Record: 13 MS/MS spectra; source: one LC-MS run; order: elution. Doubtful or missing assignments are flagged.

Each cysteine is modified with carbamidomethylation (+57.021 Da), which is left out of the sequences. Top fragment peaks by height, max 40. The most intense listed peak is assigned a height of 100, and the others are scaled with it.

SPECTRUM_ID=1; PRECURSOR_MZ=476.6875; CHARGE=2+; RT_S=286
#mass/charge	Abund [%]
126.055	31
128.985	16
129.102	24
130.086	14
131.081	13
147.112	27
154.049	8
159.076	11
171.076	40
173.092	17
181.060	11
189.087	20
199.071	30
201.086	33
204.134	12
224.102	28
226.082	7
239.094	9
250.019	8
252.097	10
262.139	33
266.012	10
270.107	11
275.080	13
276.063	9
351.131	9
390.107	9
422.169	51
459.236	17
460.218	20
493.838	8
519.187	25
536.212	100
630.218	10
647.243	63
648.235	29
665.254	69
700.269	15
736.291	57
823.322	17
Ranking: {"ESAENCDK": 0.99}
Assignments:
147.112	y1
262.139	y2
422.169	y3
536.212	y4
665.254	y5
736.291	y6
823.322	y7
129.102	y1-H2O
130.086	y1-NH3
519.187	y4-NH3
647.243	y5-H2O
199.071	b2-H2O
270.107	b3-H2O
189.087	a2
131.081	int SA-CO
159.076	int SA
173.092	int AE-CO
201.086	int AE
275.080	int NC
276.063	int CD
390.107	int NCD

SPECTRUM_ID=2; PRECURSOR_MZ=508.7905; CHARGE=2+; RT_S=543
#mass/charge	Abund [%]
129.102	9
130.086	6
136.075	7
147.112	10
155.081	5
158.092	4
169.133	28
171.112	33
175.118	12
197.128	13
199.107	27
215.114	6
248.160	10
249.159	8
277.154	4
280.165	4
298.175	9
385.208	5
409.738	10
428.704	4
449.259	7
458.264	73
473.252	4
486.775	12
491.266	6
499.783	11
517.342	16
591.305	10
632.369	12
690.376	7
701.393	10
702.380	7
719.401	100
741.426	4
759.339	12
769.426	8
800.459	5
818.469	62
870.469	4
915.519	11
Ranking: {"TPVSDR(me)VTK": 0.85, "anything else": 0.15}
Assignments:
147.112	y1
248.160	y2
517.342	y4
632.369	y5
719.401	y6
818.469	y7
409.738	y7++
915.519	y8
458.264	y8++
199.107	b2
298.175	b3
385.208	b4
870.469	b8
129.102	y1-H2O
130.086	y1-NH3
701.393	y6-H2O
702.380	y6-NH3
800.459	y7-H2O
449.259	y8-H2O++
280.165	b3-H2O
171.112	a2
499.783	precursor-H2O++
169.133	int PV-CO
197.128	int PV

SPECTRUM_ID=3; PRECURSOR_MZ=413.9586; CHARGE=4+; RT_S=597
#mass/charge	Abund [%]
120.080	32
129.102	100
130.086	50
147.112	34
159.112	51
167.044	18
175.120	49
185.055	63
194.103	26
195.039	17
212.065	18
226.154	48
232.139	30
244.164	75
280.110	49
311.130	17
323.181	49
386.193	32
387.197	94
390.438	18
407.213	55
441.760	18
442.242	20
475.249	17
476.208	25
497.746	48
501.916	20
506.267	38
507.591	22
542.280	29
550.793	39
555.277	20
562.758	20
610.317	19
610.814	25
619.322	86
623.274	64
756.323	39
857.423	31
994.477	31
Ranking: {"DNSVHW(diox)ERPQKPK": 0.90}
Assignments:
147.112	y1
244.164	y2
441.760	y7++
550.793	y8++
619.322	y9++
475.249	y11+++
129.102	y1-H2O
130.086	y1-NH3
226.154	y2-H2O
542.280	y8-NH3++
610.317	y9-H2O++
610.814	y9-NH3++
212.065	b2-H2O

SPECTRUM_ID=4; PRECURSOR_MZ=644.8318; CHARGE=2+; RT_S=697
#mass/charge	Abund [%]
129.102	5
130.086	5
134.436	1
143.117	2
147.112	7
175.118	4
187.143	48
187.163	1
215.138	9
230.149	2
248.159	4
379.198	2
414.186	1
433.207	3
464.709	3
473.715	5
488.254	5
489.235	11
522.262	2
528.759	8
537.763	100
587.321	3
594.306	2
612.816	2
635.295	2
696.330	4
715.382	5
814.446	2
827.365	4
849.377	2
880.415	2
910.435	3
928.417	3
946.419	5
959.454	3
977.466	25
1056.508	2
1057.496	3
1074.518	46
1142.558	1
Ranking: {"TLPPSREEMTK": 0.99}
Assignments:
147.112	y1
248.159	y2
379.198	y3
880.415	y7
977.466	y8
489.235	y8++
1074.518	y9
537.763	y9++
594.306	y10++
215.138	b2
129.102	y1-H2O
130.086	y1-NH3
230.149	y2-H2O
959.454	y8-H2O
1056.508	y9-H2O
1057.496	y9-NH3
528.759	y9-H2O++
187.143	a2
696.330	int PPSREE

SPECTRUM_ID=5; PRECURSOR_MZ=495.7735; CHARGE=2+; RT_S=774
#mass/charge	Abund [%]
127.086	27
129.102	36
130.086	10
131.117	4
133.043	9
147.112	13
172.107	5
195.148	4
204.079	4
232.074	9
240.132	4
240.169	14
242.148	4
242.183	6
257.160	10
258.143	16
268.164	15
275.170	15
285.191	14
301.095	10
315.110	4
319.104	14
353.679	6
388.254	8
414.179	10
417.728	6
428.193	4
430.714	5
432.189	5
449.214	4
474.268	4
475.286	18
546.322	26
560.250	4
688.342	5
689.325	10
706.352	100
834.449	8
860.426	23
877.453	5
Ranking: {"(carb)-LKCASLQK": 0.75, "LK(carb)CASLQK": 0.10, "anything else": 0.15}
Assignments for the leading candidate:
147.112	y1
275.170	y2
388.254	y3
475.286	y4
546.322	y5
706.352	y6
353.679	y6++
834.449	y7
417.728	y7++
285.191	b2
130.086	y1-NH3
257.160	y2-H2O
258.143	y2-NH3
688.342	y6-H2O
689.325	y6-NH3
268.164	b2-NH3
428.193	b3-NH3
129.102	a1
204.079	int CA-CO
232.074	int CA
242.148	int LQ
301.095	int CAS-H2O
319.104	int CAS
432.189	int CASL
133.043	Imm-C(cam)

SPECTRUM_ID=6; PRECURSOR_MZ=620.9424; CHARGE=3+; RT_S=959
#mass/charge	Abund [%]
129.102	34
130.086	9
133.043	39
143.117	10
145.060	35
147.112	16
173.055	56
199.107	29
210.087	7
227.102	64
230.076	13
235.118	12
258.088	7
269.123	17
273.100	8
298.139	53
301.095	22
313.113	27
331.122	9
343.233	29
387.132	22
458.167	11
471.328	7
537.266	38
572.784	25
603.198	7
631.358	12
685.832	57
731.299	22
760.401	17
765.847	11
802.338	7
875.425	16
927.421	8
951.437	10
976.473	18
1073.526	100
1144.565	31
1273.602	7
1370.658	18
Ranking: {"(carb)-EGTCPEAPTDECKPVK": 0.90}
Assignments:
147.112	y1
343.233	y3
471.328	y4
631.358	y5
760.401	y6
875.425	y7
976.473	y8
1073.526	y9
537.266	y9++
1144.565	y10
572.784	y10++
1273.602	y11
1370.658	y12
685.832	y12++
765.847	y13++
173.055	b1
230.076	b2
331.122	b3
129.102	y1-H2O
130.086	y1-NH3
313.113	b3-H2O
145.060	a1
199.107	int PT
227.102	int PE
258.088	int CP
298.139	int PEA
387.132	int CPE
458.167	int CPEA
731.299	int PTDECK
133.043	Imm-C(cam)

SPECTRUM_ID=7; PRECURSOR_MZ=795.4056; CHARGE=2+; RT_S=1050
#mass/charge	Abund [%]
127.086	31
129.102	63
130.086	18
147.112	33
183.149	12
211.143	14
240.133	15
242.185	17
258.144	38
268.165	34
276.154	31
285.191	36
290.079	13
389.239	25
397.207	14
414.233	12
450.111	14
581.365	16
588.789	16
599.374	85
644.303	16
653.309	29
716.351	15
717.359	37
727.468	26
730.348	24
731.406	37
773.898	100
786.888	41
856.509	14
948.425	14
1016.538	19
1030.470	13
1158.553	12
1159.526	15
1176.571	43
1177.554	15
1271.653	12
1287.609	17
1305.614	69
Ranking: {"(carb)-LKECCEKPLLEK": 0.80, "anything else": 0.20}
Assignments:
147.112	y1
276.154	y2
389.239	y3
599.374	y5
727.468	y6
856.509	y7
1016.538	y8
1176.571	y9
588.789	y9++
1305.614	y10
653.309	y10++
717.359	y11++
285.191	b2
414.233	b3
130.086	y1-NH3
258.144	y2-H2O
581.365	y5-H2O
1158.553	y9-H2O
1287.609	y10-H2O
644.303	y10-H2O++
268.165	b2-NH3
397.207	b3-NH3
129.102	a1
786.888	precursor-NH3++
183.149	int PL-CO
211.143	int PL
290.079	int EC
450.111	int ECC

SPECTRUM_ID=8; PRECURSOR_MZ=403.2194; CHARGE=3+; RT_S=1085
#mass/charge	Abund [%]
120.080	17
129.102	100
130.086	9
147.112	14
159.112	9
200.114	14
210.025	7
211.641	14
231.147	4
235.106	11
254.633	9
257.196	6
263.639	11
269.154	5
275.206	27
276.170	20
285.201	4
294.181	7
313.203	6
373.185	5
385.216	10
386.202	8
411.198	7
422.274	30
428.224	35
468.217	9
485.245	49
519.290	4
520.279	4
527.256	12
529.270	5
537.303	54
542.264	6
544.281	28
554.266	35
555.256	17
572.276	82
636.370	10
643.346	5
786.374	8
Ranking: {"(carb)-RLDGSVDFKK": 0.90}
Assignments:
147.112	y1
275.206	y2
422.274	y3
211.641	y3++
537.303	y4
269.154	y4++
636.370	y5
200.114	b1
428.224	b3
485.245	b4
572.276	b5
786.374	b7
129.102	y1-H2O
130.086	y1-NH3
257.196	y2-H2O
519.290	y4-H2O
520.279	y4-NH3
411.198	b3-NH3
468.217	b4-NH3
554.266	b5-H2O
555.256	b5-NH3
285.201	a2
544.281	a5
276.170	int FK
120.080	Imm-F

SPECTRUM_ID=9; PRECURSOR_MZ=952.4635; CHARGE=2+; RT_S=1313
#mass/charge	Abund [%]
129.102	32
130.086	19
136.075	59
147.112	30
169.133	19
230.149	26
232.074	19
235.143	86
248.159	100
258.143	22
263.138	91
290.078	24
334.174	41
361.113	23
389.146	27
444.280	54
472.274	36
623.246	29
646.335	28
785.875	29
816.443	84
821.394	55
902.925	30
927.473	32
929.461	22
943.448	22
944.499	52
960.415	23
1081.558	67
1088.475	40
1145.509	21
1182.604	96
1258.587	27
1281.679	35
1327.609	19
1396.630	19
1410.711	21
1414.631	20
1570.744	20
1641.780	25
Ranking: {"VYACEVTHQGLSS(fo)PVTK": 0.60, "VYACEVTHQGLS(fo)SPVTK": 0.15, "VYACEVTHQGLSSPVT(fo)K": 0.05, "anything else": 0.20}
Assignments for the leading candidate:
147.112	y1
248.159	y2
444.280	y4
646.335	y6
816.443	y8
944.499	y9
1081.558	y10
1182.604	y11
1281.679	y12
1410.711	y13
1570.744	y14
785.875	y14++
1641.780	y15
821.394	y15++
902.925	y16++
263.138	b2
334.174	b3
623.246	b5
960.415	b8
1088.475	b9
1258.587	b11
129.102	y1-H2O
130.086	y1-NH3
230.149	y2-H2O
927.473	y9-NH3
1327.609	b12-H2O
235.143	a2
943.448	precursor-H2O++
232.074	int AC
258.143	int GLS
290.078	int CE
361.113	int ACE
389.146	int CEV
136.075	Imm-Y

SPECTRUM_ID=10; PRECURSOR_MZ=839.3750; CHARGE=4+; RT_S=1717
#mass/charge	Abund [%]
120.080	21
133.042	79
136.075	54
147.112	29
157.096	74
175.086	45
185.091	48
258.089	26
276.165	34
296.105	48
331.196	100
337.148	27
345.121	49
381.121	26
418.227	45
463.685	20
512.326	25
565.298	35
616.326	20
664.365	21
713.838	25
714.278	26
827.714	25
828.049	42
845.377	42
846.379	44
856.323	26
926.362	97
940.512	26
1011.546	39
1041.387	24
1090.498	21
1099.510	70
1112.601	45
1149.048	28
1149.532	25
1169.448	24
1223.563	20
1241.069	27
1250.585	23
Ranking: {"SPCYGYQW(ox)VSEEHEEAHHTAYLVFSPSK": 0.40, "anything else": 0.60}
Assignments:
147.112	y1
331.196	y3
418.227	y4
565.298	y5
664.365	y6
940.512	y8
1011.546	y9
1112.601	y10
1099.510	y19++
1149.048	y20++
185.091	b2
345.121	b3
856.323	b7
616.326	y11-H2O++
1090.498	y19-H2O++
1241.069	y21-H2O++
1041.387	b8-NH3
157.096	a2
258.089	int PC
381.121	int CYG
120.080	Imm-F
133.042	Imm-C(cam)
136.075	Imm-Y

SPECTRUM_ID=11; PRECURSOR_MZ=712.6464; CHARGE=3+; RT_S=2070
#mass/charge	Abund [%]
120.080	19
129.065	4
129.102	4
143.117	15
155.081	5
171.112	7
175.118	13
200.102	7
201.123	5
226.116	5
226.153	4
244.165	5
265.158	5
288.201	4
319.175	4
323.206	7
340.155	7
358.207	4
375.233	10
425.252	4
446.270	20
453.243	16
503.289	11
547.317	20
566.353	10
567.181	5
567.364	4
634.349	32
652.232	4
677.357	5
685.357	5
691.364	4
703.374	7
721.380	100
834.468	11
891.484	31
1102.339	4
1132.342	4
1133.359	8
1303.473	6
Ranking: {"AGAFCLSEDAGLGISSTASLR + an iron(III) ion in place of three protons (+52.911 Da) (site open)": 0.90}
Assignments:
175.118	y1
288.201	y2
375.233	y3
446.270	y4
547.317	y5
634.349	y6
721.380	y7
834.468	y8
891.484	y9
129.065	b2
200.102	b3
1132.342	b11
358.207	y3-NH3
265.158	y5-H2O++
703.374	y7-H2O
143.117	int GL-CO
171.112	int GL
201.123	int LS
120.080	Imm-F

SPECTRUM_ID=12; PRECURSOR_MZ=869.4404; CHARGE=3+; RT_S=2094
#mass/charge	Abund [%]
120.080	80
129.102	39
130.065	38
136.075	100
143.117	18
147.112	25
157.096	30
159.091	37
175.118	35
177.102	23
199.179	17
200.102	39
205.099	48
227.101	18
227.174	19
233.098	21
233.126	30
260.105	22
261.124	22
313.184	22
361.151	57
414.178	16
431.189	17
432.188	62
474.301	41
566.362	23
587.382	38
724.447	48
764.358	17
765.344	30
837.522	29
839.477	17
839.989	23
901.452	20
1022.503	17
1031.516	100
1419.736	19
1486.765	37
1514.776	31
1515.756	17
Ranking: {"TMQALPYS(fo)TVGNSNNYLHLSVLR": 0.60, "TMQALPYST(fo)VGNSNNYLHLSVLR": 0.25, "TMQALPYSTVGNS(fo)NNYLHLSVLR": 0.05}
Assignments for the leading candidate:
175.118	y1
474.301	y4
587.382	y5
724.447	y6
837.522	y7
1486.765	y13
901.452	y16++
1031.516	y18++
233.098	b2
361.151	b3
432.188	b4
1022.503	y18-H2O++
414.178	b4-H2O
205.099	a2
129.102	int VG-CO
157.096	int VG
200.102	int QA
233.126	int PY-CO
260.105	int MQ
261.124	int PY
313.184	int QAL
136.075	Imm-Y

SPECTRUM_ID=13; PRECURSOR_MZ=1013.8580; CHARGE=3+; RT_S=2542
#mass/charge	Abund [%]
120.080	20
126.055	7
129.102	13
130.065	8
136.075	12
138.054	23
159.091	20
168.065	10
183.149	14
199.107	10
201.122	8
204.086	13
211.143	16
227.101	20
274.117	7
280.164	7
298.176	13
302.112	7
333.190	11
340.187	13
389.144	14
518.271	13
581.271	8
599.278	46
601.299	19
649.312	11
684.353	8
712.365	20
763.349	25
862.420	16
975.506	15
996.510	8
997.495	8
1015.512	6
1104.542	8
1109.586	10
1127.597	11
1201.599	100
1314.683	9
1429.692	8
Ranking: {"SLSSQNQLGVLPLSWDIPELVNMGQWK": 0.90}
Assignments:
333.190	y2
518.271	y4
649.312	y5
763.349	y6
862.420	y7
975.506	y8
1104.542	y9
1201.599	y10
601.299	y10++
1314.683	y11
1429.692	y12
201.122	b2
1127.597	b11
129.102	y1-H2O
599.278	b6-H2O
996.510	b10-H2O
997.495	b10-NH3
1109.586	b11-H2O
183.149	int LP-CO
199.107	int PE-CO
211.143	int LP
227.101	int PE
274.117	int SW
280.164	int PLS-H2O
298.176	int PLS
302.112	int WD
340.187	int IPE
389.144	int SWD
712.365	int PLSWDI
159.091	Imm-W

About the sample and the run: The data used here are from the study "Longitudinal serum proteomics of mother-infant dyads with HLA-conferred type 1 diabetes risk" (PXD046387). The specimen is from Homo sapiens. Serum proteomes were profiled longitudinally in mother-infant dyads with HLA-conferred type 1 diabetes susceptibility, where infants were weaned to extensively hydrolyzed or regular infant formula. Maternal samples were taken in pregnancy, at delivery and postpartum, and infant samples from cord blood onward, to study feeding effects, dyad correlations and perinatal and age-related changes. The proteins underwent trypsin digestion. Acquisition details: instrument Q Exactive HF, fragmentation HCD.